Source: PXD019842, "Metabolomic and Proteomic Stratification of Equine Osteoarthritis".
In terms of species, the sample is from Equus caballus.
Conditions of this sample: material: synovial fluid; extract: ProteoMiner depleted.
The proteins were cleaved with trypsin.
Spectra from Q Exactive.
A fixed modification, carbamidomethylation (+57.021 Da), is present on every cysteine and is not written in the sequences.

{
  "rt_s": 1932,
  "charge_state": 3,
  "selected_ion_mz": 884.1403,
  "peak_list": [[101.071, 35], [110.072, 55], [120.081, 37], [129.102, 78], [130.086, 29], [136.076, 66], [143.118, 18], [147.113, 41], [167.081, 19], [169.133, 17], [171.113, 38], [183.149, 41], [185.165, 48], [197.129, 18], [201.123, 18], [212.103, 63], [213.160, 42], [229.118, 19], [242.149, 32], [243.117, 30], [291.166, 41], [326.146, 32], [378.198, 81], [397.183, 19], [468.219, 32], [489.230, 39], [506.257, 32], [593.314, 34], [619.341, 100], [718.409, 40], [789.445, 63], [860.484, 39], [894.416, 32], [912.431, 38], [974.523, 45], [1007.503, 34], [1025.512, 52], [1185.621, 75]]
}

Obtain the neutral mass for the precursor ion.
Evaluating 3 × (m/z − 1.00728) gives 2649.399 Da.

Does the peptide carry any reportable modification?
No, none.

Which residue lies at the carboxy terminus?
Lysine, i.e. K.

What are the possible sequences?
GLGPIEEDTILVIDPNNAAVLQSSGK [very strong]

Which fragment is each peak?
101.071 [Imm-Q] | 129.102 [y1-H2O] | 130.086 [y1-NH3] | 143.118 [a2] | 147.113 [y1] | 171.113 [b2] | 185.165 [internal LV-CO] | 201.123 [internal ID-CO] | 212.103 [internal PN] | 213.160 [internal LV] | 229.118 [internal ID] | 242.149 [internal LQ] | 291.166 [y3] | 326.146 [internal PNN] | 378.198 [y4] | 397.183 [internal PNNA] | 468.219 [internal PNNAA] | 489.230 [y5-NH3] | 506.257 [y5] | 593.314 [y12++] | 619.341 [y6] | 718.409 [y7] | 789.445 [y8] | 860.484 [y9] | 894.416 [b9-H2O] | 912.431 [b9] | 974.523 [y10] | 1007.503 [b10-H2O] | 1025.512 [b10] | 1185.621 [y12]

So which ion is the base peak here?
The peak at m/z 619.341 belongs to y6, i.e. the last 6 residues (LQSSGK), charge 1+.

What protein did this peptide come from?
Precursor peptide (Q28390), residues 549 to 574 (shared; other genes: 1).

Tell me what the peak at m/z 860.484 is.
m/z 860.484, ion y9, the last 9 residues (AAVLQSSGK), charge 1+.

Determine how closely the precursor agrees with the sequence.
Calculation gives m/z 884.1360, hence an error of +4.9 ppm.